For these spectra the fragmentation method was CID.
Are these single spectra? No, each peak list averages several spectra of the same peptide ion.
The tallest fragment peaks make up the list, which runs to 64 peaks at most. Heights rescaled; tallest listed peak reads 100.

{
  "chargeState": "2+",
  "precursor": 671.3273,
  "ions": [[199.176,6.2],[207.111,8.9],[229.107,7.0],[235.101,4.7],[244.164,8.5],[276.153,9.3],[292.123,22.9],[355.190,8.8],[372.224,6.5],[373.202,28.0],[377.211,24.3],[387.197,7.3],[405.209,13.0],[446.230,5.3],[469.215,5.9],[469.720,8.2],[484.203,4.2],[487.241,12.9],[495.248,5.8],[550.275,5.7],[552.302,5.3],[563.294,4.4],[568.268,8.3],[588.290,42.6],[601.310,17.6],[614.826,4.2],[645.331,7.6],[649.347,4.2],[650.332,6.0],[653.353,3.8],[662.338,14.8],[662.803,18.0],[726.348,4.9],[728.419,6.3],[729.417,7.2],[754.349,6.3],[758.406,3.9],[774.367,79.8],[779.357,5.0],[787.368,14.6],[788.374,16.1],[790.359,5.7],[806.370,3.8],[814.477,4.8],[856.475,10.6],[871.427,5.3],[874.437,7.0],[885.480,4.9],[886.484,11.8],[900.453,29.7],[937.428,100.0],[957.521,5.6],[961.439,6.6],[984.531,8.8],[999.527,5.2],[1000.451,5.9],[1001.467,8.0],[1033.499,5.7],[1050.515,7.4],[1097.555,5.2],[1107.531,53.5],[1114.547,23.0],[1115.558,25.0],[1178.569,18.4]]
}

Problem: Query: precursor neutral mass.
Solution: From (m/z − 1.00728) × 2 we get 1340.640 Da.

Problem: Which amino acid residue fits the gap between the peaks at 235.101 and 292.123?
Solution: The interval measures 57.022 and matches glycine (G), residue mass 57.021.

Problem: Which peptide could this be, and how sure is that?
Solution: YAGLYWTNPEK
Assignment confidence: 99%

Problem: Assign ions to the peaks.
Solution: {"207.111": "a2", "235.101": "b2", "276.153": "y2", "292.123": "b3", "355.190": "y3-H2O", "373.202": "y3", "377.211": "a4", "387.197": "b4-H2O", "405.209": "b4", "469.215": "y7^2", "487.241": "y4", "568.268": "b5", "588.290": "y5", "662.803": "precursor-NH3^2", "726.348": "a6", "754.349": "b6", "774.367": "y6", "937.428": "y7", "1033.499": "y8-NH3", "1050.515": "y8", "1107.531": "y9", "1178.569": "y10"}

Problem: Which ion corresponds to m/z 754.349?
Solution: You are looking at b6 at m/z 754.349, which corresponds to the first 6 residues (YAGLYW), charge 1+.

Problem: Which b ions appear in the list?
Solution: b2, b3, b4, b5 and b6.

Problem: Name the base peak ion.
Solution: The ion y7 gives the peak at m/z 937.428; it corresponds to the last 7 residues (YWTNPEK), charge 1+.

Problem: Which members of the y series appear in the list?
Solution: y2, y3, y4, y5, y6, y7, y8, y9 and y10.